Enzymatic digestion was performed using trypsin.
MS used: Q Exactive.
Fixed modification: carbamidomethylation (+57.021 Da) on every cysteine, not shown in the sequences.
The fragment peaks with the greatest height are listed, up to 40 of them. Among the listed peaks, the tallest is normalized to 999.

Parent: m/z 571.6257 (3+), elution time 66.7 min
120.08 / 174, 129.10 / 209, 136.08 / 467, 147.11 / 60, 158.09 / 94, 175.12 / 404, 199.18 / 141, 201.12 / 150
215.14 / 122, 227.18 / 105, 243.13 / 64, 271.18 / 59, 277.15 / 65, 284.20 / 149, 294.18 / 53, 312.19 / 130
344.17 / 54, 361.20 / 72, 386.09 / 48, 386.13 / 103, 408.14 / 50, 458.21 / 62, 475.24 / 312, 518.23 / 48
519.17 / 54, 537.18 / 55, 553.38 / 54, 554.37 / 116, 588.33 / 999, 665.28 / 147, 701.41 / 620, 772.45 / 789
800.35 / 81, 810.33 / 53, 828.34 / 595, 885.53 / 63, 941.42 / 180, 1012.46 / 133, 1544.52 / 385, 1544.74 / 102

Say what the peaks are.
136.08 imm(Y); 158.09 y1-NH3; 175.12 y1; 199.18 internal IL-CO; 227.18 internal IL; 277.15 internal YL; 344.17 y2-NH3; 361.20 y2; 408.14 internal YED; 458.21 y3-NH3; 475.24 y3; 518.23 b4-H2O; 537.18 internal YEDE; 588.33 y4; 665.28 b5; 701.41 y5; 772.45 y6; 800.35 a6; 810.33 b6-H2O; 828.34 b6; 885.53 y7; 941.42 b7; 1012.46 b8

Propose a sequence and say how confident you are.
1) KYEDEYLAILNWR	very high, 99%